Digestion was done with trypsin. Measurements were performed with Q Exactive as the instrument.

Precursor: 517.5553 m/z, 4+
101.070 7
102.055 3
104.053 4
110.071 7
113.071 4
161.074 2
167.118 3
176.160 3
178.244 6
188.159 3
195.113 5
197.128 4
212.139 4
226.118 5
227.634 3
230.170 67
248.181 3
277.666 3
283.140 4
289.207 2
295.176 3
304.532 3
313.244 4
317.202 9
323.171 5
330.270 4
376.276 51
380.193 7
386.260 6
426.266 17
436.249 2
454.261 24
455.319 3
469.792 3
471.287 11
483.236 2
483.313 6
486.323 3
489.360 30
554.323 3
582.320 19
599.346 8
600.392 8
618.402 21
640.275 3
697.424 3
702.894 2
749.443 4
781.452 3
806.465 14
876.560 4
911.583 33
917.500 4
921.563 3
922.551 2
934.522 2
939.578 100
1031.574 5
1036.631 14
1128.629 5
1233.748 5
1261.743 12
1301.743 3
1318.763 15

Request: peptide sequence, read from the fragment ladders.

The precursor ion at m/z 517.5553 carries charge 4+, so its neutral mass is 2066.192 Da.

For the y series, read from the C-terminus and start from water plus a proton (19.018):
y1 376.276: +357.258 = K(+229.16)
y2 489.360: +113.084 = L/I
y3 618.402: +129.042 = E
y4 749.443: +131.041 = M
y5 806.465: +57.022 = G
y6 934.522: +128.057 = Q
y7 1031.574: +97.052 = P
y8 1128.629: +97.055 = P
Last y ion to whole peptide (MH+): 938.57 = a gap, left open

b ladder from the N-terminus, baseline proton = 1.007:
b1 317.202: +316.195 = S with the terminal +229.16
b2 454.261: +137.059 = H
b3 582.320: +128.059 = Q
b4 939.578: +357.258 = K(+229.16)
b5 1036.631: +97.053 = P
b7 1261.743: +225.112 = possibly P + Q
b8 1318.763: +57.020 = G

The spectrum is assigned to [TMT6plex]-SHQK[TMT6plex]PPQGMEIK[TMT6plex], calculated mass 2066.192 Da. Note that the steps do not separate L from I.

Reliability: secure, 99%
Ion assignments: immonium Q = 101.070 | immonium E = 102.055 | immonium M = 104.053 | immonium H = 110.071 | int PP-28 = 167.118 | int PP = 195.113 | int PQ = 226.118 | b2^2 = 227.634 | cleaved tag = 230.170 | int PQG = 283.140 | a1 = 289.207 | b1 = 317.202 | int PPQ = 323.171 | y1 = 376.276 | int PPQG = 380.193 | a2 = 426.266 | b2-18 = 436.249 | b2 = 454.261 | int K[TMT6plex]P = 455.319 | int QK[TMT6plex] = 486.323 | y2 = 489.360 | a3 = 554.323 | b3 = 582.320 | y3-18 = 600.392 | y3 = 618.402 | int PPQGME = 640.275 | y4 = 749.443 | y5 = 806.465 | a4 = 911.583 | y6-17 = 917.500 | b4-18 = 921.563 | b4-17 = 922.551 | y6 = 934.522 | b4 = 939.578 | y7 = 1031.574 | b5 = 1036.631 | y8 = 1128.629 | a7 = 1233.748 | b7 = 1261.743 | b8-17 = 1301.743 | b8 = 1318.763